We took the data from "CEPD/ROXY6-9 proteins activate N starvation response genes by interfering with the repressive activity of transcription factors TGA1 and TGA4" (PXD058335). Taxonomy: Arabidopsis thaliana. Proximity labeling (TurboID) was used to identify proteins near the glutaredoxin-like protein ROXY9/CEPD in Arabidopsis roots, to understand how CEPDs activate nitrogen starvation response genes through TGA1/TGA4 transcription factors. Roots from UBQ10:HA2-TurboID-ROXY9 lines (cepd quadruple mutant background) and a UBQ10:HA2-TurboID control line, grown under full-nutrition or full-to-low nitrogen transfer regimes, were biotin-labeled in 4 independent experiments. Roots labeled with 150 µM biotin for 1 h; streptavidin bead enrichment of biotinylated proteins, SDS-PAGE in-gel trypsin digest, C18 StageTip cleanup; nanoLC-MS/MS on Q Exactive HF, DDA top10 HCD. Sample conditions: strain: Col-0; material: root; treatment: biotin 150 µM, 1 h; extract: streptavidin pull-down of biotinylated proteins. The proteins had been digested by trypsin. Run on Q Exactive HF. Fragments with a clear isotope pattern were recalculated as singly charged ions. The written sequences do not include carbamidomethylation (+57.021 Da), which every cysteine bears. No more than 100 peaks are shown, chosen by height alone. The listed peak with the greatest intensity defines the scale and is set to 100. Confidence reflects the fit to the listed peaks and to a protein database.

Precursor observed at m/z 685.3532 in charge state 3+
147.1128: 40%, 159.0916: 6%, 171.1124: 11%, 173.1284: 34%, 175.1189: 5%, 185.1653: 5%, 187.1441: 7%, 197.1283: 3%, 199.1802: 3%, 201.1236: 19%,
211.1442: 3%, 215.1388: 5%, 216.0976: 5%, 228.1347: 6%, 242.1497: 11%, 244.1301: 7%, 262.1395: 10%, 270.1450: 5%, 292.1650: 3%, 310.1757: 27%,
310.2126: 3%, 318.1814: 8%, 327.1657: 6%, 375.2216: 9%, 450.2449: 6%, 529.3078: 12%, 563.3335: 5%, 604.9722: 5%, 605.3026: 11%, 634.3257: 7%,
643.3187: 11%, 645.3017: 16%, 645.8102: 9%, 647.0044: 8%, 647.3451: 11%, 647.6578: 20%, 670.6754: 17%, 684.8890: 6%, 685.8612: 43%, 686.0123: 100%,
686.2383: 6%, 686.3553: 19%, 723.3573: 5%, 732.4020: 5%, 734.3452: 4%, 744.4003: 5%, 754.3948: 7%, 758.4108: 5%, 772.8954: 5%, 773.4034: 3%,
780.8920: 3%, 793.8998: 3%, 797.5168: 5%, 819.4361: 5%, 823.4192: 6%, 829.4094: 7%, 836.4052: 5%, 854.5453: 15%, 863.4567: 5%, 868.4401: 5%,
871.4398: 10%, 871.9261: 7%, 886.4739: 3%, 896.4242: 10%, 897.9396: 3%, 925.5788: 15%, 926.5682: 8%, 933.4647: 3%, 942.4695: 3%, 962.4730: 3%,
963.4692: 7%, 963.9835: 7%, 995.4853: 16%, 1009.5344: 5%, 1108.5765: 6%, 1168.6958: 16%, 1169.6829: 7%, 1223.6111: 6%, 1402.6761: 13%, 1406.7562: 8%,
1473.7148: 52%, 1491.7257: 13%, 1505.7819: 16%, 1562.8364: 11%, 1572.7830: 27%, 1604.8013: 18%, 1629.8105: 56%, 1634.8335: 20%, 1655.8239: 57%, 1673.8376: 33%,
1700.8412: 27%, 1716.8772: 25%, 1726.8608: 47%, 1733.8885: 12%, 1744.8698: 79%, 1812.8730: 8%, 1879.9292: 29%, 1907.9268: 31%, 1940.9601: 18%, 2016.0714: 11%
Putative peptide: LGAAHLGLNQFELAVTAYK with a potassium ion in place of a proton (+37.956 Da) (unlocalised)
Probability: 0.90
Other possibilities: -
Fragment matches:
m/z 147.1128: y1 +K
m/z 310.1757: y2 +Y
m/z 1491.7257: y13
m/z 1604.8013: y14 +L
m/z 871.4398: y15++ +H
m/z 1812.8730: y16 +A
m/z 604.9722: y16+++
m/z 942.4695: y17++ +A
m/z 1940.9601: y18 +G
m/z 647.6578: y18+++
m/z 171.1124: b2 +LG
m/z 242.1497: b3 +A
m/z 450.2449: b5 +AH
m/z 563.3335: b6 +L
m/z 645.3017: b12++
m/z 1402.6761: b13 +L
m/z 1473.7148: b14 +A
m/z 1572.7830: b15 +V
m/z 1673.8376: b16 +T
m/z 1744.8698: b17 +A
m/z 1907.9268: b18 +Y
m/z 292.1650: y2-H2O
m/z 793.8998: y14-H2O++
m/z 897.9396: y16-H2O++
m/z 933.4647: y17-H2O++
m/z 962.4730: y18-NH3++
m/z 1655.8239: b16-H2O
m/z 1726.8608: b17-H2O
m/z 1716.8772: a17
m/z 173.1284: internal-VT-CO
m/z 201.1236: internal-VT
m/z 228.1347: internal-LN
m/z 605.3026: y16+++ M+1